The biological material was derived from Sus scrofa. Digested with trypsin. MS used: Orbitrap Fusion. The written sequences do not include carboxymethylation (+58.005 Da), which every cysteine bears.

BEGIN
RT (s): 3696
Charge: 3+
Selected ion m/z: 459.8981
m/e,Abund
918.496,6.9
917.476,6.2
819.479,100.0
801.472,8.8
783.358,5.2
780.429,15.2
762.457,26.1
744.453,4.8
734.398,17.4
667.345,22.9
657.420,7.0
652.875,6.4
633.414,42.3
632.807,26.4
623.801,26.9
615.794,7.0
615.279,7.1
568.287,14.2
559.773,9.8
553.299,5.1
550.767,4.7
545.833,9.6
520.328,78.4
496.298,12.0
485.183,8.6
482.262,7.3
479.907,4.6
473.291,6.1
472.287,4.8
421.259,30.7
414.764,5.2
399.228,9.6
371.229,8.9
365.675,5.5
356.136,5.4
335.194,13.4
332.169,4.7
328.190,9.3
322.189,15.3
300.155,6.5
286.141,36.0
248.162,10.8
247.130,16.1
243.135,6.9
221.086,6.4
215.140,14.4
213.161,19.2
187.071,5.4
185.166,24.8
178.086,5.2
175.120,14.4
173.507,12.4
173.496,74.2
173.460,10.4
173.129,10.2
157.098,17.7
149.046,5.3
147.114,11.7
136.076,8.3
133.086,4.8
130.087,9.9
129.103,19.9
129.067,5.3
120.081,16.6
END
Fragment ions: 147.114 y1 +K; 248.162 y2 +T; 335.194 y3 +S; 482.262 y4 +F; 553.299 y5 +A; 667.345 y6 +N; 780.429 y7 +L; 568.287 y9²⁺ +W(diox)H; 632.807 y10²⁺ +E; 243.135 b2 +IE; 129.103 y1-H2O; 130.087 y1-NH3; 559.773 y9-NH3²⁺; 623.801 y10-H2O²⁺; 215.140 a2; 485.183 int EW(diox)H; 120.081 immonium F
Top candidate: IEW(diox)HLNAFSTK
Posterior probability: 0.90
Mods: dioxidation on W3
Chemical formula: C63H92N16O19
Theoretical neutral mass: 1376.6725 Da
Cleavages seen: 9 of 10
Precursor neutral mass: 1376.672 Da